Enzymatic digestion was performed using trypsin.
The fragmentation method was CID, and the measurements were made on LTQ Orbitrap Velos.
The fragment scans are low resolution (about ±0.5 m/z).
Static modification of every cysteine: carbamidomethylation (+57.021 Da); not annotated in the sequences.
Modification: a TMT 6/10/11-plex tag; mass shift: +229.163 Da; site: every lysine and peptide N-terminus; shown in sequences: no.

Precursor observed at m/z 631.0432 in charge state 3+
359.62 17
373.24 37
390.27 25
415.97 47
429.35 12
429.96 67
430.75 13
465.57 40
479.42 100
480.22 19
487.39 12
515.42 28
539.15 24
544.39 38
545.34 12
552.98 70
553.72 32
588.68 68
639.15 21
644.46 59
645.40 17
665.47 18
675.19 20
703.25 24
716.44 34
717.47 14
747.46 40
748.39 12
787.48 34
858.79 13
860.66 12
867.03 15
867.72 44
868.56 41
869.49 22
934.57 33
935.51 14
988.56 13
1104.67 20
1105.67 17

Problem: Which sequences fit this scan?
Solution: KGTLVFATAGPNTR
Confidence: 99%

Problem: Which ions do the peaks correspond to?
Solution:
373.24,b3++ or y3-NH3
390.27,y3
429.96,b4++
479.42,b5++
487.39,y4
544.39,y5
545.34,y5 iso1
552.98,b6++
588.68,b7++
639.15,b8++
644.46,b2
645.40,b2 iso1
665.47,b9-H2O++
703.25,b10++
716.44,y7
717.47,y7 iso1
787.48,y8
858.79,b4 or b13++
934.57,y9
935.51,y9 iso1
1104.67,b6
1105.67,b6 iso1